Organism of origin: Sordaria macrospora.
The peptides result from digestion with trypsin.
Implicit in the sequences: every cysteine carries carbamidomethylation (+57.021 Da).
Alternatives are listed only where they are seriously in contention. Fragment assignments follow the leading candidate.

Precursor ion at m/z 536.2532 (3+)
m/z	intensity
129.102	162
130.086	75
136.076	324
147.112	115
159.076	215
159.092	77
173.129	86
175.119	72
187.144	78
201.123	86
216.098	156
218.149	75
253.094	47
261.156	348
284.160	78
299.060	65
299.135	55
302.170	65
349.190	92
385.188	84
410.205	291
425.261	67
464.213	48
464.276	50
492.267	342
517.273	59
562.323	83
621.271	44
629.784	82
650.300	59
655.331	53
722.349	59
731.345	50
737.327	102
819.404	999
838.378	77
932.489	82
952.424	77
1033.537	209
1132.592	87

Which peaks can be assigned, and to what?
y1-H2O 129.102
y1-NH3 130.086
immonium Y 136.076
y1 147.112
immonium W 159.092
y2-NH3 201.123
y2 218.149
y3 349.190
b6++ 385.188
y4 464.213
b4 492.267
b10-NH3++ 621.271
b10++ 629.784
y5 650.300
b5 655.331
y6 737.327
y7 838.378
y8 952.424

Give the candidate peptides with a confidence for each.
1. RPTHYNTSWDMAK	secure, 99%

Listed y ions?
y1, y2, y3, y4, y5, y6, y7 and y8.

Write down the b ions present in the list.
b4, b5, b6 and b10.